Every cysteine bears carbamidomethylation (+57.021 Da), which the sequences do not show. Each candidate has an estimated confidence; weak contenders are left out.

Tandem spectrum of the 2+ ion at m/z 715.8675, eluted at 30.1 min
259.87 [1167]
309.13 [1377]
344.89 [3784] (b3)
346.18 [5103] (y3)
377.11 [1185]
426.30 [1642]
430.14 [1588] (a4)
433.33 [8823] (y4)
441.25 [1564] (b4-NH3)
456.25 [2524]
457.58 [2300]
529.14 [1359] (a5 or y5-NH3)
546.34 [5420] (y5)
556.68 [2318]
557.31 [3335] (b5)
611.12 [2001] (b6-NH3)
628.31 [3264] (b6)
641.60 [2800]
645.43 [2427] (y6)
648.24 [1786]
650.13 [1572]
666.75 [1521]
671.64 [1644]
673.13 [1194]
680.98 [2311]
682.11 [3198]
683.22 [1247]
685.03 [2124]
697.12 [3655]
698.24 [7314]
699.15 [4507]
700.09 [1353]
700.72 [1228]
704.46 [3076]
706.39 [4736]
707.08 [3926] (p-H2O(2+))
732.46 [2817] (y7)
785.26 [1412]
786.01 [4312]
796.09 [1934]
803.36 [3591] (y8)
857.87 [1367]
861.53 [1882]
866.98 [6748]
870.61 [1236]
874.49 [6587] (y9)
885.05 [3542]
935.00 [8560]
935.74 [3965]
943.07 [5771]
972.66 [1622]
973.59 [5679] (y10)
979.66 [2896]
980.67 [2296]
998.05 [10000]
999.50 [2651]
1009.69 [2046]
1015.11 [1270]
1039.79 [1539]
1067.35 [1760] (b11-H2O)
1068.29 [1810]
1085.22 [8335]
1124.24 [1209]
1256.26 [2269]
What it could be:
  DNDIVAASVLSGNR (prob. 99%)
PTMs: none | Elemental formula: C58H99N19O23 | Precursor error: +3.0 ppm | Source protein: Aconitate hydratase (Amuc_0904, B2UQK1) | Organism: Akkermansia muciniphila | Precursor neutral mass: 1429.720 Da

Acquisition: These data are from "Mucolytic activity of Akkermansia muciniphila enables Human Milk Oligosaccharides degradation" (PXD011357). The sample derives from Akkermansia muciniphila ATCC BAA-835. The sample: strain: Muc T (ATCC BAA-835); material: cells; genotype: wild type; medium: basal medium with 0.5% purified mucin; time: 15 h. For digestion, trypsin was used. The peptide ions were fragmented by CID; the mass spectrometer was LTQ Orbitrap. The fragment scans are low resolution (about ±0.5 m/z).